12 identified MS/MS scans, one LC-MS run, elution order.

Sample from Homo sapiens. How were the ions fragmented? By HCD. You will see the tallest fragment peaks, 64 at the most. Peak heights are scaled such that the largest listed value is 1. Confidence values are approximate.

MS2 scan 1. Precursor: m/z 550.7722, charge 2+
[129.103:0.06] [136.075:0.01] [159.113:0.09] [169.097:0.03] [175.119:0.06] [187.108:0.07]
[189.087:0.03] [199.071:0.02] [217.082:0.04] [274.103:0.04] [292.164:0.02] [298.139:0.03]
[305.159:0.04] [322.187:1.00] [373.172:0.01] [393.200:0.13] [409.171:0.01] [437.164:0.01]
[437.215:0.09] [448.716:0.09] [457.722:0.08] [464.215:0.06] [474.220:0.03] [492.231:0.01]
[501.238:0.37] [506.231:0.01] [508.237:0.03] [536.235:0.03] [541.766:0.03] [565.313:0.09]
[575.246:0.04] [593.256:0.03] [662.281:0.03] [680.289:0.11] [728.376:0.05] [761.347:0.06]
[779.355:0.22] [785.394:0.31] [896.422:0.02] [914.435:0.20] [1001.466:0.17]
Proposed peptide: VSEGYKDFR (prob. 99%)
Modified residues: none
Backbone bonds with an ion: 8 of 8
Assigned peaks: {"y1": 175.119, "y2": 322.187, "y3": 437.215, "y4": 565.313, "y5": 728.376, "y6": 785.394, "y6(2+)": 393.200, "y7": 914.435, "y7(2+)": 457.722, "y8": 1001.466, "y8(2+)": 501.238, "b2": 187.108, "b4": 373.172, "b5": 536.235, "b7": 779.355, "y2-NH3": 305.159, "y7-H2O": 896.422, "y7-H2O(2+)": 448.716, "y8-H2O(2+)": 492.231, "b2-H2O": 169.097, "b3-H2O": 298.139, "b7-H2O": 761.347, "a2": 159.113, "a5": 508.237, "prec-H2O(2+)": 541.766, "int(SE-CO)": 189.087, "int(SE-H2O)": 199.071, "int(SE)": 217.082, "int(SEG)": 274.103, "int(YK)": 292.164, "int(SEGY)": 437.164, "int(GYKD)": 464.215, "imm. Y": 136.075}

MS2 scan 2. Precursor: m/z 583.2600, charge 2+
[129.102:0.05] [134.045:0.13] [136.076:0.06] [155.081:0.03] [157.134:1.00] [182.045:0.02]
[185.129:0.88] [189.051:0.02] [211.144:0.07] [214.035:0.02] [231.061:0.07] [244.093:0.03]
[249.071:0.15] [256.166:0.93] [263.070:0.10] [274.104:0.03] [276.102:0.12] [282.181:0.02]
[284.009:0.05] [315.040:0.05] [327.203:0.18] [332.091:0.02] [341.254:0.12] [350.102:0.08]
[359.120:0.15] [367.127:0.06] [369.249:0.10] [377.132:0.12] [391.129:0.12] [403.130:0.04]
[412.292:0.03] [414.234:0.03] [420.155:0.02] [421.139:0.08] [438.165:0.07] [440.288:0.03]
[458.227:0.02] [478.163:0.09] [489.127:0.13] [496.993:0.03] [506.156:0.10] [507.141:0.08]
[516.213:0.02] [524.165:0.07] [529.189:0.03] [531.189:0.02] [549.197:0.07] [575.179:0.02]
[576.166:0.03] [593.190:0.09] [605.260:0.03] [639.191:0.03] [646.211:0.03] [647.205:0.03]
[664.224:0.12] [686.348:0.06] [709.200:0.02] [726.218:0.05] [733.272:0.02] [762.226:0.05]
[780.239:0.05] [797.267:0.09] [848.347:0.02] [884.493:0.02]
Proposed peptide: AIAIASDM[Oxidation]QDD (prob. 90%)
Modified residues: oxidation on M8
Backbone bonds with an ion: 9 of 10
Assigned peaks: {"y1": 134.045, "y2": 249.071, "y3": 377.132, "y4": 524.165, "y5": 639.191, "y6": 726.218, "y7": 797.267, "b2": 185.129, "b3": 256.166, "b4": 369.249, "b5": 440.288, "y2-H2O": 231.061, "y3-H2O": 359.120, "y4-H2O": 506.156, "y4-NH3": 507.141, "y6-NH3": 709.200, "y7-NH3": 780.239, "a2": 157.134, "a4": 341.254, "a5": 412.292, "int(QD)": 244.093, "int(DM[Oxidation])": 263.070, "int(ASD)": 274.104, "int(M[Oxidation]Q)": 276.102, "int(SDM[Oxidation]-H2O)": 332.091, "int(SDM[Oxidation])": 350.102, "int(DM[Oxidation]Q)": 391.129, "int(ASDM[Oxidation])": 421.139, "int(SDM[Oxidation]Q)": 478.163}

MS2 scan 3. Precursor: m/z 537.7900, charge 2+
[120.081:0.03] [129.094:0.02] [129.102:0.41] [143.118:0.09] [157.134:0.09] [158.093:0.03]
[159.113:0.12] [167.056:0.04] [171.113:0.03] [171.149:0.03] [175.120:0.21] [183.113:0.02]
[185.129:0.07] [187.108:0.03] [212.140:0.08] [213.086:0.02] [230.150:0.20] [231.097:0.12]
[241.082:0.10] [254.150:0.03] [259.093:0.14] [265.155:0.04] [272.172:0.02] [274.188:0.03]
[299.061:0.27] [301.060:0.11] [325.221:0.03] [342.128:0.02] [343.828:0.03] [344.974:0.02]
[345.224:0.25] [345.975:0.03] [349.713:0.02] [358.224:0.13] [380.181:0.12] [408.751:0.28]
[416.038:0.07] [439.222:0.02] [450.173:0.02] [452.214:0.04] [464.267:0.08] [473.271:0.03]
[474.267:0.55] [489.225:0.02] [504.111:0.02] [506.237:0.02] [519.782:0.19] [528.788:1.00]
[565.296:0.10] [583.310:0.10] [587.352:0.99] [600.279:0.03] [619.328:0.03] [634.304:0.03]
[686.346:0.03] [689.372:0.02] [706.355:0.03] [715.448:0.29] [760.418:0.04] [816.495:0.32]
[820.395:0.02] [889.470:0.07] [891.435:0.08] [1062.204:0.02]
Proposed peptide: EETKLEAVR (prob. 90%)
Modified residues: none
Backbone bonds with an ion: 8 of 8
Assigned peaks: {"y1": 175.120, "y2": 274.188, "y3": 345.224, "y4": 474.267, "y5": 587.352, "y6": 715.448, "y6(2+)": 358.224, "y7": 816.495, "y7(2+)": 408.751, "y8(2+)": 473.271, "b2": 259.093, "y1-NH3": 158.093, "y6-NH3(2+)": 349.713, "y8-H2O(2+)": 464.267, "b2-H2O": 241.082, "b3-H2O": 342.128, "b5-H2O": 583.310, "a2": 231.097, "prec-H2O(2+)": 528.788, "int(AV-CO)": 143.118, "int(AV)": 171.113, "int(TK-H2O)": 212.140, "int(TK)": 230.150}

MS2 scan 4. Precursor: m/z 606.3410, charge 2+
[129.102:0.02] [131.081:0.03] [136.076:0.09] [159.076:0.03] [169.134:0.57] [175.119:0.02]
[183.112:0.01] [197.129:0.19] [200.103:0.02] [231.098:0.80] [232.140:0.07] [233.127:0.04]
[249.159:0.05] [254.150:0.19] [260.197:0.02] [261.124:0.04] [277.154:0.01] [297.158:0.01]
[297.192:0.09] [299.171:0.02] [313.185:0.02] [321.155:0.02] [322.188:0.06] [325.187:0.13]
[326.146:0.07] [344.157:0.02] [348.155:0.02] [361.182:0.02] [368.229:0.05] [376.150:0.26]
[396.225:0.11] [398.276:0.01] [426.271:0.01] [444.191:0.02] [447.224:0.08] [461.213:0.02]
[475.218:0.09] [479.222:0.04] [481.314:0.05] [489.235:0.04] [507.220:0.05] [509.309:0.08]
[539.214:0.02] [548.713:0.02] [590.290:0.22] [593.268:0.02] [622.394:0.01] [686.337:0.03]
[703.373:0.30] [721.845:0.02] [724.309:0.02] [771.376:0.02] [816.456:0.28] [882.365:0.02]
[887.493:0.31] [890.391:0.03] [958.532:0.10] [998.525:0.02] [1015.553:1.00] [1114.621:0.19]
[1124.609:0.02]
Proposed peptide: PVGAALLTQEGR (prob. 99%)
Modified residues: none
Backbone bonds with an ion: 10 of 11
Assigned peaks: {"y1": 175.119, "y2": 232.140, "y3": 361.182, "y5": 590.290, "y6": 703.373, "y7": 816.456, "y8": 887.493, "y9": 958.532, "y10": 1015.553, "y11": 1114.621, "b2": 197.129, "b3": 254.150, "b4": 325.187, "b5": 396.225, "b6": 509.309, "b7": 622.394, "y3-NH3": 344.157, "y10-NH3": 998.525, "a2": 169.134, "a4": 297.192, "a5": 368.229, "a6": 481.314, "int(GAA)": 200.103, "int(VGAA)": 299.171, "int(GAAL)": 313.185}

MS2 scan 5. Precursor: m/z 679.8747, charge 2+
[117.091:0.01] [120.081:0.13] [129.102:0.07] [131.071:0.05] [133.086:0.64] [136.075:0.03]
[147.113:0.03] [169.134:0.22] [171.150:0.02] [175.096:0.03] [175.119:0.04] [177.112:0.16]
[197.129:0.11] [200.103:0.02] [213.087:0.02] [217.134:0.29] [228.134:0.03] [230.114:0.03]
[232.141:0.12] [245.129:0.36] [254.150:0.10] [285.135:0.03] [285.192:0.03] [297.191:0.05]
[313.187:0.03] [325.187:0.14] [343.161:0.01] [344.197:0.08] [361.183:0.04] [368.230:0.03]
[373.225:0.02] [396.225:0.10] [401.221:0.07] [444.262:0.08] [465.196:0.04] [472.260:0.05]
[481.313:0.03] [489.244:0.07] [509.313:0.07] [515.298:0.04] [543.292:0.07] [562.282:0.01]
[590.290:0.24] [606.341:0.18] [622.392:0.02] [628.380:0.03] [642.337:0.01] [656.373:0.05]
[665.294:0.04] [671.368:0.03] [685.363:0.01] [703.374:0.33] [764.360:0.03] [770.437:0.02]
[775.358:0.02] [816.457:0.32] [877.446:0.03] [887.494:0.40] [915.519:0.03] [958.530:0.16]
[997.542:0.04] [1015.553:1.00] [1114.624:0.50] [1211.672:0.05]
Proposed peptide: FPVGAALLTQEGR (prob. 99%)
Modified residues: none
Backbone bonds with an ion: 12 of 12
Assigned peaks: {"y1": 175.119, "y2": 232.141, "y3": 361.183, "y4": 489.244, "y5": 590.290, "y6": 703.374, "y7": 816.457, "y8": 887.494, "y9": 958.530, "y10": 1015.553, "y11": 1114.624, "y12": 1211.672, "y12(2+)": 606.341, "b2": 245.129, "b3": 344.197, "b4": 401.221, "b5": 472.260, "b6": 543.292, "b7": 656.373, "y6-H2O": 685.363, "y10-H2O": 997.542, "a2": 217.134, "a4": 373.225, "a5": 444.262, "a6": 515.298, "a7": 628.380, "prec-NH3(2+)": 671.368, "int(PV-CO)": 169.134, "int(PV)": 197.129, "int(GAA)": 200.103, "int(VGA)": 228.134, "int(TQ)": 230.114, "int(PVG)": 254.150, "int(GAAL)": 313.187, "int(PVGA)": 325.187, "int(PVGAA)": 396.225, "imm. F": 120.081}

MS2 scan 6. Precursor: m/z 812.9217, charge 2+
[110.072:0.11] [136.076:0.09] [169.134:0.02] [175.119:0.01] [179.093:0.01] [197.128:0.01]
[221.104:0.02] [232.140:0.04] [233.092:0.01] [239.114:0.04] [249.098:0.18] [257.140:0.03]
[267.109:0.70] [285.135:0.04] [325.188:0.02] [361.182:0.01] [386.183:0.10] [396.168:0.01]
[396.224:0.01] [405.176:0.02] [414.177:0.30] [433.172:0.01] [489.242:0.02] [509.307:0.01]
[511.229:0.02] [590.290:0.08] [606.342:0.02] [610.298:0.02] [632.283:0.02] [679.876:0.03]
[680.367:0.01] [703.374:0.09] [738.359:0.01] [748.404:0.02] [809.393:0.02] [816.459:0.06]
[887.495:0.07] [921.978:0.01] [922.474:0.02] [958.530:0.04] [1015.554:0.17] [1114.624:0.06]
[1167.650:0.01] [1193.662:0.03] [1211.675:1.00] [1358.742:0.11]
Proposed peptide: [Acetyl]-SHFPVGAALLTQEGR (prob. 90%)
Modified residues: acetylation on the N-terminus
Backbone bonds with an ion: 14 of 14
Assigned peaks: {"y1": 175.119, "y2": 232.140, "y3": 361.182, "y4": 489.242, "y5": 590.290, "y6": 703.374, "y7": 816.459, "y8": 887.495, "y9": 958.530, "y10": 1015.554, "y11": 1114.624, "y12": 1211.675, "y12(2+)": 606.342, "y13": 1358.742, "y13(2+)": 679.876, "y14(2+)": 748.404, "b2": 267.109, "b3": 414.177, "b4": 511.229, "b5": 610.298, "b7": 738.359, "b8": 809.393, "b9": 922.474, "y12-H2O": 1193.662, "b2-H2O": 249.098, "b3-H2O": 396.168, "a2": 239.114, "a3": 386.183, "int(PV-CO)": 169.134, "int(PV)": 197.128, "int(HF-CO)": 257.140, "int(HF)": 285.135, "int(PVGA)": 325.188, "int(PVGAA)": 396.224, "int(PVGAAL)": 509.307, "imm. H": 110.072}

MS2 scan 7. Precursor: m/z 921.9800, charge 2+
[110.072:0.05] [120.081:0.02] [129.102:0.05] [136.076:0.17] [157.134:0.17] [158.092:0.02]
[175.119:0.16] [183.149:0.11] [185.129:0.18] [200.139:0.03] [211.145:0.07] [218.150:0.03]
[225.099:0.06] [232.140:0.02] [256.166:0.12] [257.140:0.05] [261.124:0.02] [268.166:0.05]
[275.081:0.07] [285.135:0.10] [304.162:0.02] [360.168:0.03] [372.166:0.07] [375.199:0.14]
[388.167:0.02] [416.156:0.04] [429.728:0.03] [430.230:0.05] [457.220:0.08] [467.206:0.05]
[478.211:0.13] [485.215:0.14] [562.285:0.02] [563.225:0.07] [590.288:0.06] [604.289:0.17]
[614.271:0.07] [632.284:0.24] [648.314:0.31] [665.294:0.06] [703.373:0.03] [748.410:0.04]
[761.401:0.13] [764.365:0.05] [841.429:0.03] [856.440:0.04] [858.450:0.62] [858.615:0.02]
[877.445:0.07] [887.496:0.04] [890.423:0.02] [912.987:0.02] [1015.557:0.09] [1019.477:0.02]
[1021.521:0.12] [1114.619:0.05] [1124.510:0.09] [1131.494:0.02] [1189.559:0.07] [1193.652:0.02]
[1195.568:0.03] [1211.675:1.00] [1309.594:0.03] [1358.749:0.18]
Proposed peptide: PYSHFPVGAALLTQEGR (prob. 99%)
Modified residues: none
Backbone bonds with an ion: 11 of 16
Assigned peaks: {"y1": 175.119, "y2": 232.140, "y5": 590.288, "y6": 703.373, "y8": 887.496, "y10": 1015.557, "y11": 1114.619, "y12": 1211.675, "y13": 1358.749, "y14(2+)": 748.410, "b2": 261.124, "b4": 485.215, "b5": 632.284, "y1-NH3": 158.092, "y12-H2O": 1193.652, "b4-H2O": 467.206, "b5-H2O": 614.271, "a4": 457.220, "a5": 604.289, "int(AL-CO)": 157.134, "int(AL)": 185.129, "int(SH)": 225.099, "int(AAL)": 256.166, "int(HF-CO)": 257.140, "int(HF)": 285.135, "int(SHF)": 372.166, "imm. H": 110.072, "imm. F": 120.081, "imm. Y": 136.076}

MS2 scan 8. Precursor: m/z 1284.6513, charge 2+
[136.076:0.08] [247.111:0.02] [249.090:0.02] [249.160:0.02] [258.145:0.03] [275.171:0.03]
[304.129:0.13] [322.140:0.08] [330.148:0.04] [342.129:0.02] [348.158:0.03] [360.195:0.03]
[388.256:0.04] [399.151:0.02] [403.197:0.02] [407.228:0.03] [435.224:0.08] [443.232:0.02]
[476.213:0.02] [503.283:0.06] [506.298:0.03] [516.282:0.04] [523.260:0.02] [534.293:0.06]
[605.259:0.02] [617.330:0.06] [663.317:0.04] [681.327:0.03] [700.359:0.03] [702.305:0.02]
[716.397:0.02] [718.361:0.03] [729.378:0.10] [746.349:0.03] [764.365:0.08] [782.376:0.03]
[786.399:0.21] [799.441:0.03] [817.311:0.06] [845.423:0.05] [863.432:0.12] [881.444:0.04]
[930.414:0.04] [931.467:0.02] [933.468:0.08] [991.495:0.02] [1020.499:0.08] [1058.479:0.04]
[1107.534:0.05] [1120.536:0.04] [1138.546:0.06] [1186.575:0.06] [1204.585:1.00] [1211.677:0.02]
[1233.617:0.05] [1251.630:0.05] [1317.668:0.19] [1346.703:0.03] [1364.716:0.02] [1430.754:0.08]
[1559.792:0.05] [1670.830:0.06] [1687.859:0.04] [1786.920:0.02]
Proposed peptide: GTYIVM[Oxidation]TVQELLPSSFGPEDLQK (prob. 99%)
Modified residues: oxidation on M6
Backbone bonds with an ion: 18 of 22
Assigned peaks: {"y2": 275.171, "y3": 388.256, "y4": 503.283, "y6": 729.378, "y7": 786.399, "y8": 933.468, "y9": 1020.499, "y10": 1107.534, "y11": 1204.585, "y12": 1317.668, "y13": 1430.754, "y14": 1559.792, "y15": 1687.859, "y16": 1786.920, "b3": 322.140, "b4": 435.224, "b5": 534.293, "b6": 681.327, "b7": 782.376, "b8": 881.444, "b10": 1138.546, "b11": 1251.630, "b12": 1364.716, "y2-NH3": 258.145, "y11-H2O": 1186.575, "y15-NH3": 1670.830, "b3-H2O": 304.129, "b5-H2O": 516.282, "b6-CH4SO": 617.330, "b6-H2O": 663.317, "b7-H2O": 764.365, "b8-H2O": 863.432, "b9-H2O": 991.495, "b10-H2O": 1120.536, "b11-H2O": 1233.617, "b12-H2O": 1346.703, "a4": 407.228, "a5": 506.298, "int(VM[Oxidation])": 247.111, "int(M[Oxidation]T)": 249.090, "int(VM[Oxidation]T-H2O)": 330.148, "int(PED)": 342.129, "int(VM[Oxidation]T)": 348.158, "int(IVM[Oxidation])": 360.195, "int(GPED)": 399.151, "int(PSSFG)": 476.213, "int(YIVM[Oxidation])": 523.260, "imm. Y": 136.076}

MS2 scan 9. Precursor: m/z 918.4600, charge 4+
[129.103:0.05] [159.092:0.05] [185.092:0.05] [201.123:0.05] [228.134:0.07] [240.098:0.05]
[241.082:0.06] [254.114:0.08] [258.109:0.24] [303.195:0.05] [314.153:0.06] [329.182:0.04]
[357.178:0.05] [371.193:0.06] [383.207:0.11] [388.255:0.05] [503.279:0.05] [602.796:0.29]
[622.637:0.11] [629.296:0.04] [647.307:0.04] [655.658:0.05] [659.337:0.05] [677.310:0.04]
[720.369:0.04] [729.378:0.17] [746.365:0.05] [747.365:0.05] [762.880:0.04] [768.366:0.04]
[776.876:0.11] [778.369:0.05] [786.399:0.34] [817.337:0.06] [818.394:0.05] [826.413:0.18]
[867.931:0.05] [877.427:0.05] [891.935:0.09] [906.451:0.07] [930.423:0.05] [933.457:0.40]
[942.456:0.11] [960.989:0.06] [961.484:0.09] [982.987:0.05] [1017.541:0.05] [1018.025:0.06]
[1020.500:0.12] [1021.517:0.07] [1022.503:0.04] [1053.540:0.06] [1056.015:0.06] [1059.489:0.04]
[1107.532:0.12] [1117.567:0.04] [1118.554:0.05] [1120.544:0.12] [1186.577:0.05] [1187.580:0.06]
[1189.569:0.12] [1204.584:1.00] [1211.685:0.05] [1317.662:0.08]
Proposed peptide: WPVYMTKPDGTYIVMTVQELLPSSFGPEDLQK picked at isotope +1 (prob. 90%)
Modified residues: none
Backbone bonds with an ion: 17 of 31
Assigned peaks: {"y3": 388.255, "y4": 503.279, "y6": 729.378, "y7": 786.399, "y9": 1020.500, "y10": 1107.532, "y11": 1204.584, "y11(2+)": 602.796, "y12": 1317.662, "y12(2+)": 659.337, "b3": 383.207, "b5": 677.310, "b7": 906.451, "b13(2+)": 776.876, "b14(2+)": 826.413, "b15(2+)": 891.935, "b16(2+)": 942.456, "b18(2+)": 1056.015, "b19(2+)": 1120.544, "y1-H2O": 129.103, "y11-H2O": 1186.577, "b13-NH3(2+)": 768.366, "b17-H2O(2+)": 982.987, "int(PS)": 185.092, "int(TV)": 201.123, "int(VQ)": 228.134, "int(QE-H2O)": 240.098, "int(QE)": 258.109, "int(TVQ)": 329.182, "int(VQE)": 357.178, "int(QEL)": 371.193, "int(PDGTYI)": 647.307, "int(PVYMTK)": 720.369, "imm. W": 159.092, "y11-H2O M+1": 1187.580}

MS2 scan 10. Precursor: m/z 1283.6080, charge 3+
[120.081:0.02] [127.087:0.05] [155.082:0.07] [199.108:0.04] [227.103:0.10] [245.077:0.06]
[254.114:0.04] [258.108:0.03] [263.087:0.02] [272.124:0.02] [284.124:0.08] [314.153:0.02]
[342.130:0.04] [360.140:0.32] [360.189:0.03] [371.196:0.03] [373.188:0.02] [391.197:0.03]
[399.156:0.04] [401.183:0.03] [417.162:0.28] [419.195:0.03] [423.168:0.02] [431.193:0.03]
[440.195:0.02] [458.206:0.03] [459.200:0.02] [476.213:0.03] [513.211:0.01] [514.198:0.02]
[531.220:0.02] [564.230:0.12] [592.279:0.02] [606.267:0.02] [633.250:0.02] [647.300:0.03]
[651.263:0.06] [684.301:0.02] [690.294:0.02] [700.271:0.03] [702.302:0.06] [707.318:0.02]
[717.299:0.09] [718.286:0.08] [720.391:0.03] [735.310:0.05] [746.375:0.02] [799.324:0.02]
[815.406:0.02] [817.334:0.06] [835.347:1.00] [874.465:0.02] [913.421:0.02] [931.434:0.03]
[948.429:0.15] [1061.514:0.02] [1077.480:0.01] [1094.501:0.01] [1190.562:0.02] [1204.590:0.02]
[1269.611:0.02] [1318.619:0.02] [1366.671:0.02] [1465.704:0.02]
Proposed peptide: EFGTNWPVYMTKPDGTYIVMTVQELLPSSFGPED (prob. 90%)
Modified residues: none
Backbone bonds with an ion: 13 of 33
Assigned peaks: {"y2": 263.087, "y3": 360.140, "y4": 417.162, "y5": 564.230, "y6": 651.263, "y8": 835.347, "y9": 948.429, "y10": 1061.514, "y11": 1190.562, "y12": 1318.619, "b6": 735.310, "b8": 931.434, "b9": 1094.501, "y2-H2O": 245.077, "y3-H2O": 342.130, "y6-H2O": 633.250, "y8-H2O": 817.334, "b5-H2O": 531.220, "b6-H2O": 717.299, "b6-NH3": 718.286, "b8-H2O": 913.421, "a6": 707.318, "int(GP-CO)": 127.087, "int(GP)": 155.082, "int(PE-CO)": 199.108, "int(PE)": 227.103, "int(PSS-H2O)": 254.114, "int(QE)": 258.108, "int(PSS)": 272.124, "int(GPE)": 284.124, "int(PVY)": 360.189, "int(QEL)": 371.196, "int(PSSF)": 419.195, "int(FGPE)": 431.193, "int(GTNW)": 459.200, "int(PSSFG)": 476.213, "int(PVYMT)": 592.279, "int(PDGTYI)": 647.300, "imm. F": 120.081}

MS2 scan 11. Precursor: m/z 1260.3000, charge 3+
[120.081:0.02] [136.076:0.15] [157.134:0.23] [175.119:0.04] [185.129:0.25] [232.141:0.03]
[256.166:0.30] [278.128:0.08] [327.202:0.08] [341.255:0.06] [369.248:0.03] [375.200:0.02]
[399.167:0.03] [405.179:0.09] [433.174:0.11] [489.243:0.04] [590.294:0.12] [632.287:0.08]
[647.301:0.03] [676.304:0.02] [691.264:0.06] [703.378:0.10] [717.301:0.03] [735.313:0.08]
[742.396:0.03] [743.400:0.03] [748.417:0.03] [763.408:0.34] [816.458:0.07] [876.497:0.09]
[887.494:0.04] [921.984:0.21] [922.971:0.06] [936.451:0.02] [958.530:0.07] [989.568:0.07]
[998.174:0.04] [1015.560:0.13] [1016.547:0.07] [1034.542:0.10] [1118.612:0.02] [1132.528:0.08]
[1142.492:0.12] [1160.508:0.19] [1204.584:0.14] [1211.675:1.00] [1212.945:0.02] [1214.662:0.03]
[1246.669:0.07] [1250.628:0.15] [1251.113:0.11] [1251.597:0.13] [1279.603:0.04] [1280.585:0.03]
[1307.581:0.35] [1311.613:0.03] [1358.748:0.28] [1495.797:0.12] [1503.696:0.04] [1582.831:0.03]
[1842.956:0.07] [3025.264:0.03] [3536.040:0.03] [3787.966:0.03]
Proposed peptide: [Acetyl]-QQLLVC[Carbamidomethyl]SQEAKKSAYC[Carbamidomethyl]PYSHFPVGAALLTQEGR (prob. 90%)
Modified residues: acetylation on the N-terminus, carbamidomethylation on C6 and carbamidomethylation on C16
Backbone bonds with an ion: 14 of 32
Assigned peaks: {"y1": 175.119, "y2": 232.141, "y4": 489.243, "y5": 590.294, "y6": 703.378, "y7": 816.458, "y8": 887.494, "y9": 958.530, "y10": 1015.560, "y12": 1211.675, "y13": 1358.748, "y14": 1495.797, "y14(2+)": 748.417, "y15": 1582.831, "y17": 1842.956, "y17(2+)": 921.984, "int(AAL)": 256.166, "int(AALL)": 369.248, "int(PYSHF)": 632.287, "imm. F": 120.081, "imm. Y": 136.076}

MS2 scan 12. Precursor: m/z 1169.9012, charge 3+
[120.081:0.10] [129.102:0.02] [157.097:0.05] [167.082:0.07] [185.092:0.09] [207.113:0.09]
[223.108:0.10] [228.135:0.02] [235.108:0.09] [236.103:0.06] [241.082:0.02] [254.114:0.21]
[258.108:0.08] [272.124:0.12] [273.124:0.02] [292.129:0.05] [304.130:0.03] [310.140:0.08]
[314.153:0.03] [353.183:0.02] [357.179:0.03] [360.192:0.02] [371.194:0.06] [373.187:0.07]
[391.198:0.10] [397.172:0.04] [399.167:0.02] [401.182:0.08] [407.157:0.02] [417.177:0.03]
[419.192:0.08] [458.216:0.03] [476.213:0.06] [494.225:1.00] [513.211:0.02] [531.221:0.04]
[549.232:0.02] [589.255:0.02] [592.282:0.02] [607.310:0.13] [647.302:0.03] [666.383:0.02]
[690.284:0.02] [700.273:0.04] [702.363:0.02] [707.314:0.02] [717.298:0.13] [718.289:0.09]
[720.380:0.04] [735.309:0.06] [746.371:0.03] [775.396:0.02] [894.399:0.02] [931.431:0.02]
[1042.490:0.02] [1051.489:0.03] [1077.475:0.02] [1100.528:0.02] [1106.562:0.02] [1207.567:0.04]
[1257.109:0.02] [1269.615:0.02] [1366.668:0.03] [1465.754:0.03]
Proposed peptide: EFGTNWPVYMTKPDGTYIVMTVQELLPSSFG (prob. 90%)
Modified residues: none
Backbone bonds with an ion: 9 of 30
Assigned peaks: {"y2": 223.108, "y3": 310.140, "y4": 397.172, "y5": 494.225, "y6": 607.310, "b5": 549.232, "b6": 735.309, "b8": 931.431, "b19(2+)": 1100.528, "y3-H2O": 292.129, "y5-H2O": 476.213, "b4-H2O": 417.177, "b5-H2O": 531.221, "b6-H2O": 717.298, "b6-NH3": 718.289, "b9-NH3": 1077.475, "b21-H2O(2+)": 1207.567, "b22-H2O(2+)": 1257.109, "a6": 707.314, "int(PS-CO)": 157.097, "int(PS-H2O)": 167.082, "int(PS)": 185.092, "int(SF-CO)": 207.113, "int(VQ)": 228.135, "int(SF)": 235.108, "int(PSS-H2O)": 254.114, "int(QE)": 258.108, "int(PSS)": 272.124, "int(QEL-H2O)": 353.183, "int(VQE)": 357.179, "int(PVY)": 360.192, "int(QEL)": 371.194, "int(PSSF)": 419.192, "int(PVYMT)": 592.282, "int(PDGTYI)": 647.302, "imm. F": 120.081}